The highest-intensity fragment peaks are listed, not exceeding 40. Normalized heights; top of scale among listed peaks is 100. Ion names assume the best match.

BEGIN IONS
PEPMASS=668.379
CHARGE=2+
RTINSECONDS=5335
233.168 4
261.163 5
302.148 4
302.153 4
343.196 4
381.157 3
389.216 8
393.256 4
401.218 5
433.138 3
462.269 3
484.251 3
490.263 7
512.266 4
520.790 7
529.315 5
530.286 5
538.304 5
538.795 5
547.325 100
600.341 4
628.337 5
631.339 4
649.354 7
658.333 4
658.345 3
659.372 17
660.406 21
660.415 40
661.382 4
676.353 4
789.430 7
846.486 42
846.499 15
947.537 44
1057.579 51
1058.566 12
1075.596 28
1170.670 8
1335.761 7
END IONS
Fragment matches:
  393.256 y3 +FVK
  547.325 y5 +PG
  660.406 y6 +L
  846.486 y7 +W
  947.537 y8 +T
  1075.596 y9 +Q
  538.304 y9²⁺
  261.163 b2 +FL
  389.216 b3 +Q
  490.263 b4 +T
  676.353 b5 +W
  789.430 b6 +L
  1057.579 y9-H2O
  1058.566 y9-NH3
  1170.670 y10-H2O
  658.333 b5-H2O
  233.168 a2
  462.269 a4
  659.372 precursor-H2O²⁺
  302.153 internal-PGF
  343.196 internal-LQT
  401.218 internal-TWL
Sequences that fit:
1. FLQTWLPGFVK, probability 0.99
PTMs: none
Elemental formula: C68H98N14O14
Monoisotopic mass: 1334.7387 Da
Explained intensity: 75%
Bonds covered: 6 of 10
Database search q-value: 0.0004
Observed mass: 1334.743 Da
Termini: one end was not made by the enzyme

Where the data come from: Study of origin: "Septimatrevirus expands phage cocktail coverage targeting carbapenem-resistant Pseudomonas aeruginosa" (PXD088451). Digestion enzyme: trypsin. The experiment used timsTOF HT as its mass spectrometer.